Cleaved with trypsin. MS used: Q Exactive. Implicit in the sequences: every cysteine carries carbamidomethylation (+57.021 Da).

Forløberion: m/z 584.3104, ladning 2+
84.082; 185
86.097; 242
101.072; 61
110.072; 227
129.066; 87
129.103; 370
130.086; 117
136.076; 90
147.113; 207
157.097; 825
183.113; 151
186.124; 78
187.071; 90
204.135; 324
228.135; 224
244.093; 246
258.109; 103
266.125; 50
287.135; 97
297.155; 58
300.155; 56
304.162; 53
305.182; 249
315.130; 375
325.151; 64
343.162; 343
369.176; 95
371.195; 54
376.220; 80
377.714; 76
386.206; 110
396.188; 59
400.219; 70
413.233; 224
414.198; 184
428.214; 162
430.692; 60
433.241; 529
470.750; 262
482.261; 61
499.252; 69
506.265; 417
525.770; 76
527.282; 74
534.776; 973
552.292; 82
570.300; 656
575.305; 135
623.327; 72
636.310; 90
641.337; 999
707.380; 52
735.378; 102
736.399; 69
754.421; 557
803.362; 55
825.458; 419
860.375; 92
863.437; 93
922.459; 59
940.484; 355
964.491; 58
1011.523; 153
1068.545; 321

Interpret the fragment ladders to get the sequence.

Converting the precursor at m/z 584.3104 (2+) to neutral mass gives 1166.606 Da.

The y-ion series, read from the C-terminus, with a start of 19.018 (water plus a proton):
y1 147.113: +128.095 = K
y2 204.135: +57.022 = G
y3 305.182: +101.047 = T
y4 376.220: +71.038 = A
y5 433.241: +57.021 = G
y6 570.300: +137.059 = H
y7 641.337: +71.037 = A
y8 754.421: +113.084 = L/I
y9 825.458: +71.037 = A
y10 940.484: +115.026 = D
y11 1011.523: +71.039 = A
y12 1068.545: +57.022 = G
Whole peptide (MH+) minus the last y ion: 99.07 = V

b ladder as read from the N-terminus, with a proton (1.007) as the base:
b ion 157.097: +156.090 = tentatively R, or G + V, order unknown
b ion 228.135: +71.038 = A
b ion 343.162: +115.027 = D
b ion 414.198: +71.036 = A
b ion 527.282: +113.084 = L/I
b ion 735.378: +208.096 = tentatively A + H, order unknown
b ion 863.437: +128.059 = tentatively Q, or A + G, order unknown
b ion 964.491: +101.054 = T
Remainder from the last b ion to MH+ minus water: 185.11 = tentatively G + K, order unknown

Answer: the peptide is VGADALAHGATGK, with calculated mass 1166.604 Da. Telling L from I takes more than these masses.

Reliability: near certain, 99%
Fragment ions: 147.113 [y1+], 204.135 [y2+], 305.182 [y3+], 376.220 [y4+], 433.241 [y5+], 570.300 [y6+], 641.337 [y7+], 754.421 [y8+], 377.714 [y8++], 825.458 [y9+], 413.233 [y9++], 940.484 [y10+], 470.750 [y10++], 1011.523 [y11+], 506.265 [y11++], 1068.545 [y12+], 534.776 [y12++], 157.097 [b2+], 228.135 [b3+], 343.162 [b4+], 414.198 [b5+], 527.282 [b6+], 735.378 [b8+], 863.437 [b10+], 964.491 [b11+], 130.086 [y1-NH3+], 186.124 [y2-H2O+], 552.292 [y6-H2O+], 623.327 [y7-H2O+], 525.770 [y12-H2O++], 325.151 [b4-H2O+], 396.188 [b5-H2O+], 129.103 [a2+], 386.206 [a5+], 707.380 [a8+], 575.305 [parent-H2O++], 101.072 [int GA-CO], 129.066 [int GA], 187.071 [int AD], 244.093 [int GAD], 258.109 [int ADA], 266.125 [int AHG], 287.135 [int GATG], 300.155 [int DAL], 315.130 [int GADA], 371.195 [int ADAL], 84.082 [immonium K-NH3], 86.097 [immonium L/I], 110.072 [immonium H]